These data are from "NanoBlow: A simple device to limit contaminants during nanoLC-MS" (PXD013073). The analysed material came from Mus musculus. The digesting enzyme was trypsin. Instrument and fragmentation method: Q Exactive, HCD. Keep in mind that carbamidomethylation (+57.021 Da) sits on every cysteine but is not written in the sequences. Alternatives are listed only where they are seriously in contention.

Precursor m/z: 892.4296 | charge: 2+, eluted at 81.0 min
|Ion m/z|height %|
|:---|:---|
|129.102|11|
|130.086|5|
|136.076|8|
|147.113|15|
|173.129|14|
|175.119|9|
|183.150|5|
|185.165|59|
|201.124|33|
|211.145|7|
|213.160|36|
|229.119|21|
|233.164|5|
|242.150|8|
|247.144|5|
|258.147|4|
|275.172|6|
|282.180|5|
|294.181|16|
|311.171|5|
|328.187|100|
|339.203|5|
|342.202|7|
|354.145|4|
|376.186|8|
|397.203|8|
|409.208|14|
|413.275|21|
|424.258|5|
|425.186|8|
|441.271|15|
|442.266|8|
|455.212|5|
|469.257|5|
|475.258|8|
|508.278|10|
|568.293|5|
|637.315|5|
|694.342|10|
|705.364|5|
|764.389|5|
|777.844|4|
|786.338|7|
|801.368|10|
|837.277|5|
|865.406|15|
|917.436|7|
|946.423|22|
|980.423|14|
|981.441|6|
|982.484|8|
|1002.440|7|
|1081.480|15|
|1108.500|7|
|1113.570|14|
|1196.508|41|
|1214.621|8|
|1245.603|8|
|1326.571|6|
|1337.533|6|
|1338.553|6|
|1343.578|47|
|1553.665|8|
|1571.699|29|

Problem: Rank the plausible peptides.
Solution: VIDIFDTDGNGEVDFK
Conf.: 99%

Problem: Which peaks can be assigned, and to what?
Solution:
ion	m/z
y1-H2O	129.102
y1-NH3	130.086
y1	147.113
a2	185.165
int. ID-CO	201.124
b2	213.160
int. ID	229.119
y2	294.181
b3	328.187
int. IDI	342.202
int. DIF	376.186
y3	409.208
a4	413.275
b4	441.271
y4	508.278
y5	637.315
y6	694.342
y8	865.406
y10	1081.480
y11	1196.508
y12	1343.578
y14-H2O	1553.665
y14	1571.699

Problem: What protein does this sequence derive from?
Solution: Calcineurin subunit B type 1 (Ppp3r1, Q63810), residues 58 to 73.

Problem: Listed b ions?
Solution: b2, b3 and b4.

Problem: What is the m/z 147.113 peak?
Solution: The signal at m/z 147.113 is annotated y1: the last residue (K), charge 1+.